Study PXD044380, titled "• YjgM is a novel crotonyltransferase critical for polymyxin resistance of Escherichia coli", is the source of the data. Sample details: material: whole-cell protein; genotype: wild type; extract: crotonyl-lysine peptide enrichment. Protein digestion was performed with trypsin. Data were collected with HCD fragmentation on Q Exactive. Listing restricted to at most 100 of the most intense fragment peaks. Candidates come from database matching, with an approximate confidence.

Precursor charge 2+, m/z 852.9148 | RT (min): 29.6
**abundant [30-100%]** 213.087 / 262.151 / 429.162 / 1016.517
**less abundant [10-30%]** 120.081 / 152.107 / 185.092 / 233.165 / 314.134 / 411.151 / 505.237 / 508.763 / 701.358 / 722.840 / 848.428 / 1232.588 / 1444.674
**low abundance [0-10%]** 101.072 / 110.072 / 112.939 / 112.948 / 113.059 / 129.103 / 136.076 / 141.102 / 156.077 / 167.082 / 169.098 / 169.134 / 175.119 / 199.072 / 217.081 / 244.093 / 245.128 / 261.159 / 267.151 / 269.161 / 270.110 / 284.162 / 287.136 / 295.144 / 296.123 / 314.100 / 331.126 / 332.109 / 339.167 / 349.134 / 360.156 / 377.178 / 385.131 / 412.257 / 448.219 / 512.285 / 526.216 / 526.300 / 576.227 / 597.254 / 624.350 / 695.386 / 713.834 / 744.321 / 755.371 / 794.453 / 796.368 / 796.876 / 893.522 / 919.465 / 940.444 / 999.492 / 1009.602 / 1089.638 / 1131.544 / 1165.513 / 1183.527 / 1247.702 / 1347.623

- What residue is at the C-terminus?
  Arginine [R].

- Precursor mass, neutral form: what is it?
  Applying (m/z − 1.00728) × 2 yields 1703.815 Da.

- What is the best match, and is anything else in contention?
  1. LFPDTDPAFK(cr)GADSR (prob. 0.99)

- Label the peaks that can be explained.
  imm(F): 120.081
int. PA-CO: 141.102
int. PA: 169.098
y1: 175.119
int. PD-CO: 185.092
int. DT-H2O: 199.072
int. PD: 213.087
int. DT: 217.081
a2: 233.165
int. GAD: 244.093
y2-NH3: 245.128
b2: 261.159
y2: 262.151
int. PDT-H2O: 296.123
int. DTD-H2O: 314.100
int. PDT: 314.134
int. GADS: 331.126
int. DTD: 332.109
y3-NH3: 360.156
y3: 377.178
int. PDTD: 429.162
y4: 448.219
y5: 505.237
y9^2+: 508.763
int. PAFK(cr): 512.285
int. PDTDP: 526.216
int. PDTDPA: 597.254
y6: 701.358
b13-NH3^2+: 713.834
y13^2+: 722.840
y14^2+: 796.368
y14^2+ iso1: 796.876
y7: 848.428
y8: 919.465
y9-NH3: 999.492
y9: 1016.517
y10: 1131.544
y11: 1232.588
y12: 1347.623
y13: 1444.674

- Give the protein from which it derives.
  2-C-methyl-D-erythritol 2,4-cyclodiphosphate synthase (ispF, P62618), residues 60 to 74.

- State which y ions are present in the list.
  y1, y2, y3, y4, y5, y6, y7, y8, y9, y10, y11, y12, y13 and y14.

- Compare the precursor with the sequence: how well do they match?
  m/z (calc) = 852.9150; error = -0.3 ppm.

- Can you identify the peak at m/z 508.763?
  Assignment for m/z 508.763: y9^2+, i.e. the last 9 residues (PAFKGADSR), charge 2+.